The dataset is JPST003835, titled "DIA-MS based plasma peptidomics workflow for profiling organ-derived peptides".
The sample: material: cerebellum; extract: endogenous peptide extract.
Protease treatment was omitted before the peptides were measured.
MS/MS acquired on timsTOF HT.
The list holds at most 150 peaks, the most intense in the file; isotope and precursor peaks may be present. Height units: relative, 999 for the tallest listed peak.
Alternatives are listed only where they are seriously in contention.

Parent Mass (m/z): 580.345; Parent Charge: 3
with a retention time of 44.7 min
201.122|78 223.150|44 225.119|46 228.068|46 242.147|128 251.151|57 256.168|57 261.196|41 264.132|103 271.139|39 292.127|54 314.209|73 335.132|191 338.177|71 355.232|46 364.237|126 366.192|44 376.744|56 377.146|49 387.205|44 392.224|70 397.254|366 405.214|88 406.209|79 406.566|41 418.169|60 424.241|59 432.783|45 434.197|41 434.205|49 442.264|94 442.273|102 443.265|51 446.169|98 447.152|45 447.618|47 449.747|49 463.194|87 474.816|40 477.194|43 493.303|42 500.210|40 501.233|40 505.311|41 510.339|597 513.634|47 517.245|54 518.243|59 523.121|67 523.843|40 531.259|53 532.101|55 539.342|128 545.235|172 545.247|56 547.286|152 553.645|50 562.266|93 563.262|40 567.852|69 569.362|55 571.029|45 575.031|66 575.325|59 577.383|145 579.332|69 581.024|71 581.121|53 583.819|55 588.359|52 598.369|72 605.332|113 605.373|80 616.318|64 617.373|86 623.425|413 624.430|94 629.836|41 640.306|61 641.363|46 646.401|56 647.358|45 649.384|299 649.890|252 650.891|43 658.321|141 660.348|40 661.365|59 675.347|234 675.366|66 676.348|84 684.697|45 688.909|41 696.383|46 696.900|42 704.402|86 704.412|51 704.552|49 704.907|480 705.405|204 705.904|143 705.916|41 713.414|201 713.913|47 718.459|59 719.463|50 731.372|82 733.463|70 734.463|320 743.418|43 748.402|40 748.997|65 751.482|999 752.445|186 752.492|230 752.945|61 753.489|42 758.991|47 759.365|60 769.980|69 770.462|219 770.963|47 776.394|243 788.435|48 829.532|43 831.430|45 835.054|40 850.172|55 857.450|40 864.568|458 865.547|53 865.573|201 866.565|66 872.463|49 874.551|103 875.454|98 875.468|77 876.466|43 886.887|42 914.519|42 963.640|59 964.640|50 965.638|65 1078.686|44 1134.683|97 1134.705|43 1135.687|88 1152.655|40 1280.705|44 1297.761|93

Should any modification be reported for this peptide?
Negative.

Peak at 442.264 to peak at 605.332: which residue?
A gap of 163.068 fits tyrosine (Y), residue mass 163.063.

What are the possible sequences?
TVIQYGNVIQLLHLK - 0.99

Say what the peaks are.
[(201.12, "b2"), (251.15, "int(LH)"), (264.13, "int(QY-CO)"), (271.14, "int(GNV)"), (292.13, "int(QY)"), (314.21, "b3"), (335.13, "int(YGN)"), (355.23, "int(IQL)"), (364.24, "int(LLH)"), (397.25, "y3"), (405.21, "int(IQY)"), (432.78, "y7^2+"), (434.21, "int(YGNV)"), (442.26, "b4"), (443.27, "b4 isotope"), (463.19, "int(QYGN)"), (510.34, "y4"), (539.34, "y9^2+"), (567.85, "y10^2+"), (605.33, "b5"), (623.43, "y5"), (624.43, "y5 isotope"), (649.38, "y11^2+"), (649.89, "y11^2+ isotope"), (704.91, "y12-NH3^2+"), (705.41, "y12-NH3^2+ isotope"), (705.90, "y12-NH3^2+ 2nd isotope"), (713.41, "y12^2+"), (713.91, "y12^2+ isotope"), (734.46, "y6-NH3"), (748.40, "a7"), (751.48, "y6"), (752.49, "y6 isotope"), (753.49, "y6 2nd isotope"), (759.37, "b7-NH3"), (776.39, "b7"), (788.44, "b14-NH3^2+"), (857.45, "b8-H2O"), (864.57, "y7"), (865.57, "y7 isotope"), (875.47, "b8"), (876.47, "b8 isotope"), (963.64, "y8"), (964.64, "y8 isotope"), (1134.68, "y10"), (1135.69, "y10 isotope"), (1297.76, "y11")]